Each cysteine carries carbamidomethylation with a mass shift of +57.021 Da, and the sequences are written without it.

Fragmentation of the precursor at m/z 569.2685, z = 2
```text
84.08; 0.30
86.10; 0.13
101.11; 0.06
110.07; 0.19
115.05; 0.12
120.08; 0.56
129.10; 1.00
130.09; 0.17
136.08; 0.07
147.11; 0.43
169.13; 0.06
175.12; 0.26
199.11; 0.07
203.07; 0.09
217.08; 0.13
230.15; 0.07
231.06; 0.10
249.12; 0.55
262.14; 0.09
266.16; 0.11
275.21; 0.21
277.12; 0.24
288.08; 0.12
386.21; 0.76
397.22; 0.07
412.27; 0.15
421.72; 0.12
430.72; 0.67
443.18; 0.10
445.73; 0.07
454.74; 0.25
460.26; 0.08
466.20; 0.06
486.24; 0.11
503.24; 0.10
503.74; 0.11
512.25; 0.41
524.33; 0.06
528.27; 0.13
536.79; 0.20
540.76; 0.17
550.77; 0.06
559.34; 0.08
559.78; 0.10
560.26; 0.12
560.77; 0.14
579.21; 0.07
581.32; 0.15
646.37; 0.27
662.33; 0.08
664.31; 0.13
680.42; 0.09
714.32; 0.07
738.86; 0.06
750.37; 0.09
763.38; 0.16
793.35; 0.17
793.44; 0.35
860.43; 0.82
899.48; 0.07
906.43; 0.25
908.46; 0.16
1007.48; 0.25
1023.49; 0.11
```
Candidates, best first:
#1 DNDFSFHKK, probability 95%
Chemical formula: C51H72N14O16
Monoisotopic mass: 1136.5251 Da
Error: -2.3 ppm
Matched intensity: 37%
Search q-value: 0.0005
From protein: SIR2 family protein (CTM59_04635, A0A2M8TN72)
Residues: 100-108
Neutral mass: 1136.522 Da
Fragment matches: 129.10 y1-H2O, 120.08 F immonium, 147.11 y1, 793.44 y6, 84.08 K-NH3 immonium, 646.37 y5, 454.74 y7²⁺, 275.21 y2, 110.07 H immonium, 130.09 y1-NH3, 908.46 y7, 412.27 y3, 560.26 prec-H2O²⁺, 503.74 y8-NH3²⁺ M+1, 503.24 y8-NH3²⁺, 559.34 y4, 397.22 y6²⁺, 445.73 y7-H2O²⁺, 579.21 b5, 101.11 K immonium

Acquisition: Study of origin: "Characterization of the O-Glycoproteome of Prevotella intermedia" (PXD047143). Organism of origin: Prevotella intermedia ATCC 25611 = DSM 20706. Sample details: strain: ATCC 25611. The proteins underwent trypsin digestion. Which instrument? Orbitrap Fusion Lumos.